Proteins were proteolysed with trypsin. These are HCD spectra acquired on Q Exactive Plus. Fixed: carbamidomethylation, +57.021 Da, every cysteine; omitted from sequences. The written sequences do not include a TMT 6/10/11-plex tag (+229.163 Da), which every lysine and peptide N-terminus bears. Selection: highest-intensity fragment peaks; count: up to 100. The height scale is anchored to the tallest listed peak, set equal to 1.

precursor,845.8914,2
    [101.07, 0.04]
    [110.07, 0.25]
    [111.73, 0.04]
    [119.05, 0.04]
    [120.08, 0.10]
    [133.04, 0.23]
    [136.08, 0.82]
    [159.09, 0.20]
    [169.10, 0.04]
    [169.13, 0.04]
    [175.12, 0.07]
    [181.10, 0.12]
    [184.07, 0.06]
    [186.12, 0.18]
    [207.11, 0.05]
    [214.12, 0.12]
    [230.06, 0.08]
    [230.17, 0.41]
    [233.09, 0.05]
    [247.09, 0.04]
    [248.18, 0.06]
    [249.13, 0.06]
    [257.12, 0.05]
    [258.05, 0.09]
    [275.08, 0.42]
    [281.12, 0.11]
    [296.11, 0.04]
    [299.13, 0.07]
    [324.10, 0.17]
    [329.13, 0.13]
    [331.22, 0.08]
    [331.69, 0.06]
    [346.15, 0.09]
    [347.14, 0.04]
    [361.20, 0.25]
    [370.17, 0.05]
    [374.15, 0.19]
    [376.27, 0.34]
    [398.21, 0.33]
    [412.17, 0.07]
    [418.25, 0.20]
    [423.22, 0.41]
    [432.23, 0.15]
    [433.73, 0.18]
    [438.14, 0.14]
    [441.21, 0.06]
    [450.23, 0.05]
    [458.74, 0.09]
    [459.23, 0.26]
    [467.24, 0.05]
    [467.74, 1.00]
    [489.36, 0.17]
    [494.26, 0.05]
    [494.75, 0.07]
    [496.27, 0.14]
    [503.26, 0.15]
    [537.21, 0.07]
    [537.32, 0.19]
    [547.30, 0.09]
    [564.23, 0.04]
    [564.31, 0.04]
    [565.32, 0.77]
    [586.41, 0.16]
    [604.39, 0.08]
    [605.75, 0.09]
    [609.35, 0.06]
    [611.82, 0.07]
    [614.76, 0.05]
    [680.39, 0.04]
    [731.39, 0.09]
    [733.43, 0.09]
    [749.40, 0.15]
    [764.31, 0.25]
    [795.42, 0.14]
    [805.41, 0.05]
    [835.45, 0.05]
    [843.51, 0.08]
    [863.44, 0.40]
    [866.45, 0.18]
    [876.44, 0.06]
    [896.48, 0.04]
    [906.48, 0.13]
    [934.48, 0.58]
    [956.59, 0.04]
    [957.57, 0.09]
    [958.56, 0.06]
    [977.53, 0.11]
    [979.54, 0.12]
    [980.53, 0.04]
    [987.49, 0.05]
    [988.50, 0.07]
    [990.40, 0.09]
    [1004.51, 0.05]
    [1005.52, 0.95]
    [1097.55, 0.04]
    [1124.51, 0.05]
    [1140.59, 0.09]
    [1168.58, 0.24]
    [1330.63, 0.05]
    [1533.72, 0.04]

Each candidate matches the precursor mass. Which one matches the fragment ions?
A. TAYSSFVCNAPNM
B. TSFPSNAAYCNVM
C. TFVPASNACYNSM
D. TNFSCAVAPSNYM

TSFPSNAAYCNVM, candidate B. Matches (b and y ions) = 3 for A, 9 for B, 1 for C and 1 for D.

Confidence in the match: 0.99
Peak labels: imm. F at 120.08, imm. C(cam) at 133.04, imm. Y at 136.08, tag ion at 230.17, y2 at 249.13, int. NAA at 257.12, int. PSN-18 at 281.12, int. PSN at 299.13, b1 at 331.22, int. PSNA at 370.17, int. CNV at 374.15, b2 at 418.25, int. YCN at 438.14, int. PSNAA at 441.21, int. YCNV at 537.21, a3 at 537.32, b3-18 at 547.30, b3 at 565.32, b5-18 at 731.39, b5 at 749.40, a6 at 835.45, b6 at 863.44, a7 at 906.48, b7 at 934.48, b8 at 1005.52, b9 at 1168.58